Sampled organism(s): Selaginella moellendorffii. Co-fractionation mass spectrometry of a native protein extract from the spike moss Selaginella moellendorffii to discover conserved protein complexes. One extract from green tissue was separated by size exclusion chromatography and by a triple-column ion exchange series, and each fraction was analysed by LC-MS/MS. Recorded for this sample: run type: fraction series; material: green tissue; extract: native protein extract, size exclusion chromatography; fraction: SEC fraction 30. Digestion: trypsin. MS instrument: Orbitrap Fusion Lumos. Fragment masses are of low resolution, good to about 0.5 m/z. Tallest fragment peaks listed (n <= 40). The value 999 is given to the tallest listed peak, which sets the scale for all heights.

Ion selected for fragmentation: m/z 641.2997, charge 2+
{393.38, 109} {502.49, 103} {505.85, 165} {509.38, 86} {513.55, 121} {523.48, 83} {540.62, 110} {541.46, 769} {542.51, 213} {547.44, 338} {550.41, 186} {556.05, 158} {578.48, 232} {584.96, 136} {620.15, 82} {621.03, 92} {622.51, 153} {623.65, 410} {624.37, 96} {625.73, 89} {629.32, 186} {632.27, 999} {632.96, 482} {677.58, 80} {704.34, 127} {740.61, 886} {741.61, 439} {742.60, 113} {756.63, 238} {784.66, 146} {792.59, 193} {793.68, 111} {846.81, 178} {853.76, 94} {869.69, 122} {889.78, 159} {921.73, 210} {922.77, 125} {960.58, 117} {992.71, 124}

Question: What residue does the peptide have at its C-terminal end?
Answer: The residue is arginine (R).

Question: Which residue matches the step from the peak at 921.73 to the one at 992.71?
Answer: A difference of 70.98 is observed; it matches alanine (A), residue mass 71.04.

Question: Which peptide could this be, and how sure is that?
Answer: GMTAEDVNAAFR (secure, 99%)

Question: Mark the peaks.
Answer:
- y3, 393.38
- y10^2, 547.44
- y5, 578.48
- precursor-H2O^2, 632.27
- y6, 677.58
- b7, 704.34
- y7, 792.59
- y7 13C, 793.68
- y8, 921.73
- y8 13C, 922.77
- b10, 960.58
- y9, 992.71

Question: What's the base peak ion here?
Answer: m/z 632.27: precursor-H2O^2, the whole peptide after loss of water.

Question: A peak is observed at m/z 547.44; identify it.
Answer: m/z 547.44 is assigned as y10^2, that is, the last 10 residues (TAEDVNAAFR), charge 2+.